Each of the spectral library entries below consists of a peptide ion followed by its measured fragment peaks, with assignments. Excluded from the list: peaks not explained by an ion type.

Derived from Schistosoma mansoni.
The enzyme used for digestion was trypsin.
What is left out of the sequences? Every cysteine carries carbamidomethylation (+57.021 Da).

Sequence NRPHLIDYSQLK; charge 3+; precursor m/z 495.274
866.463|20 y7
846.459|12 b7
753.377|37 y6
638.352|18 y5
618.348|20 b5
590.353|9 a5
505.263|100 b4
477.269|31 a4
475.289|9 y4
271.151|8 b2
260.197|6 y2
254.126|8 b2-NH3
253.135|8 b4++
147.113|12 y1
136.076|26 imm Y
130.086|15 y1-NH3
129.102|20 y1-H2O
112.087|9 imm R-NH3
110.072|26 imm H
Est. probability: 99%

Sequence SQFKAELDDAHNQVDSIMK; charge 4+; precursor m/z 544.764
1142.558|9 y10
1071.519|13 y9
934.469|70 y8
820.420|15 y7
692.356|43 y6
691.340|27 b6
593.295|52 y5
562.299|9 b5
478.269|56 y4
439.159|12 internal DDAH
391.238|7 y3
347.207|7 internal FKA
344.144|5 internal LDD
302.135|6 internal VDS
278.153|100 y2
260.142|9 y2-H2O
216.098|81 b2
199.072|10 b2-NH3
Est. probability: 99%

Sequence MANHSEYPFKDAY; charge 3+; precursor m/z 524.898
903.422|3 y7
833.322|13 b7
805.330|4 a7
740.361|25 y6
722.353|2 y6-H2O
670.263|28 b6
652.250|23 b6-H2O
643.309|15 y5
642.269|5 a6
625.301|2 y5-H2O
559.287|20 internal PFKDA
541.220|8 b5
539.222|7 b9++
523.209|6 b5-H2O
517.205|2 internal HSEY
496.239|24 y4
488.250|16 internal PFKD
468.184|3 internal NHSE
462.236|3 internal FKDA
454.186|7 b4
426.192|10 a4
391.198|5 internal FKD
373.224|9 internal PFK
370.686|2 y6++
354.140|2 internal HSE
339.141|2 internal NHS
323.147|5 internal ANH
321.131|2 internal NHS-H2O
315.166|6 internal KDA
203.085|2 b2
182.081|15 y1
175.090|8 a2
136.076|100 imm Y
120.081|2 imm F
110.069|19 imm H
Est. probability: 99%

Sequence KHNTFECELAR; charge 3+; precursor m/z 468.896
924.429|3 y7
777.356|48 y6
759.347|34 y6-H2O
757.364|5 b6
740.339|4 b6-NH3
648.313|100 y5
631.289|14 y5-NH3
628.321|4 b5
610.309|4 b5-H2O
488.283|62 y4
481.250|4 b4
464.226|4 b4-NH3
463.243|7 b4-H2O
403.166|3 internal CEL
380.204|4 b3
359.241|54 y3
353.158|3 internal HNT
342.215|2 y3-NH3
335.148|2 internal HNT-H2O
290.082|10 internal EC
277.119|2 internal FE
272.070|6 internal EC-H2O
266.161|8 b2
262.086|4 internal EC-CO
252.110|4 internal HN
249.136|3 b2-NH3
246.157|29 y2
229.130|9 y2-NH3
216.098|4 internal NT
198.088|2 internal NT-H2O
188.103|2 internal NT-CO
175.119|43 y1
158.093|9 y1-NH3
133.043|16 imm C(cam)
120.081|92 imm F
112.087|2 imm R-NH3
110.072|22 imm H
102.056|33 imm E
Est. probability: 99%